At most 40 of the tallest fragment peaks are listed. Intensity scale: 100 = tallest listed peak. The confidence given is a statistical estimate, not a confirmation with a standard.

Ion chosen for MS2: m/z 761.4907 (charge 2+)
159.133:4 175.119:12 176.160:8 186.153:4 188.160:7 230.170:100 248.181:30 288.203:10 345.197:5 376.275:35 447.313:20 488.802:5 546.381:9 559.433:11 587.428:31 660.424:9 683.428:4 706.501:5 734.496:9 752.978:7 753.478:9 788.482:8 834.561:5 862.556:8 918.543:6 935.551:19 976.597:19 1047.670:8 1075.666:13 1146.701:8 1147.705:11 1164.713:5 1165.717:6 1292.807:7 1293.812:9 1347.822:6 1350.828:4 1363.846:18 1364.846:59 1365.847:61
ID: [+229.1629]-K[+229.1629]FQNVAK[+229.1629]
Est. probability: 99%
Also possible: -
PTMs: a TMT 6/10/11-plex tag on the N-terminus, a TMT 6/10/11-plex tag on K1 and a TMT 6/10/11-plex tag on K7
Elemental formula: C62[13C]12H123N14[15N]3O16
Calculated mass: 1520.9647 Da
Matched intensity: 57%
Bond coverage: 6 of 6
Organism: Drosophila melanogaster
Precursor neutral mass: 1520.967 Da
Peak assignments:
376.28 y1
447.31 y2
546.38 y3
660.42 y4
788.48 y5
935.55 y6
587.43 b1
734.50 b2
862.56 b3
976.60 b4
488.80 b4++
1075.67 b5
1146.70 b6
559.43 a1
706.50 a2
834.56 a3
1047.67 a5
752.98 p-NH3++
230.17 cleaved tag
753.48 p-NH3++ isotope
1147.71 b6 isotope

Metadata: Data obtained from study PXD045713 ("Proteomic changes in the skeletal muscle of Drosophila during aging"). Origin (species): Drosophila melanogaster. Conditions of this sample: run type: fraction series; strain: w1118; material: thorax (skeletal muscle), male; mixed conditions: age 1 week and 8 weeks; fraction: 13. Enzyme used for proteolysis: trypsin. Precursors were fragmented using HCD; instrument: Orbitrap Fusion.